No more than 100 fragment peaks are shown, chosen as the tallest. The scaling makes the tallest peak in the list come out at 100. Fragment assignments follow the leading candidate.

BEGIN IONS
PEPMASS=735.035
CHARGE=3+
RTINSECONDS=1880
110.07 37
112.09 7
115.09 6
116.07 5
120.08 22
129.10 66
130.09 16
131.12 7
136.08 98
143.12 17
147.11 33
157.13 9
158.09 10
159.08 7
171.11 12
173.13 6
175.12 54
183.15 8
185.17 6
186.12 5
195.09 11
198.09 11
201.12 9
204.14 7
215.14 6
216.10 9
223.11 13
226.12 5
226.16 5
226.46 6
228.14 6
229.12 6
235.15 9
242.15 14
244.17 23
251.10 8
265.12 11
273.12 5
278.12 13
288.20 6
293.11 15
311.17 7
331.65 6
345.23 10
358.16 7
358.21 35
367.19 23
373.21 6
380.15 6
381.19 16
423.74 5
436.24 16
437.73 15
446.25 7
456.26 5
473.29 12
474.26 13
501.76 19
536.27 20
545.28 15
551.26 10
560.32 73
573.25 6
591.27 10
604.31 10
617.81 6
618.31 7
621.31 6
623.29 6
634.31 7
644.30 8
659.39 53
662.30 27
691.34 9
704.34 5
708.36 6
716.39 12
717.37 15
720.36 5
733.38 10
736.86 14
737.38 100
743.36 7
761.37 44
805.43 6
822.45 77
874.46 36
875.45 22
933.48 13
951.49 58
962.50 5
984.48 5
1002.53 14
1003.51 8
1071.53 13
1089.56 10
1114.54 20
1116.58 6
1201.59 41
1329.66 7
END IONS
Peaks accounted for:
  175.12 y1 +R
  288.20 y2 +L
  345.23 y3 +G
  473.29 y4 +Q
  560.32 y5 +S
  659.39 y6 +V
  822.45 y7 +Y
  951.49 y8 +E
  1201.59 y10 +SY
  1329.66 y11 +Q
  875.45 y15^2
  159.08 b2 +GT
  216.10 b3 +G
  591.27 b6 +THH
  662.30 b7 +A
  331.65 b7^2
  761.37 b8 +V
  381.19 b8^2
  874.46 b9 +L
  437.73 b9^2
  1002.53 b10 +Q
  501.76 b10^2
  1089.56 b11 +S
  545.28 b11^2
  691.34 b13^2 +YE
  158.09 y1-NH3
  456.26 y4-NH3
  805.43 y7-NH3
  933.48 y8-H2O
  198.09 b3-H2O
  573.25 b6-H2O
  644.30 b7-H2O
  743.36 b8-H2O
  1071.53 b11-H2O
  536.27 b11-H2O^2
  617.81 b12-H2O^2
  634.31 a7
  733.38 a8
  143.12 internal-AV-CO
  171.11 internal-AV
  223.11 internal-SY-CO
  242.15 internal-LQ
  251.10 internal-SY
  265.12 internal-YE-CO
  273.12 internal-SQG
  293.11 internal-YE
  380.15 internal-SYE
  110.07 imm. H
  112.09 imm. R-NH3
  136.08 imm. Y
  618.31 b12-H2O^2+i
Shortlist: {"GTGTHHAVLQSYEYVSQGLR": "near certain, 99%"}
Formula: C96H147N29O31 | Calculated mass: 2202.0818 Da | Share of listed intensity explained: 61% | Bonds covered: 17 of 19 | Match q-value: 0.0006 | Precursor neutral mass: 2202.083 Da | Specificity: one end was not made by the enzyme | Order not fixed by the main ion series: G1-T2, T4-H5

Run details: Protease used: trypsin. Acquired with HCD fragmentation.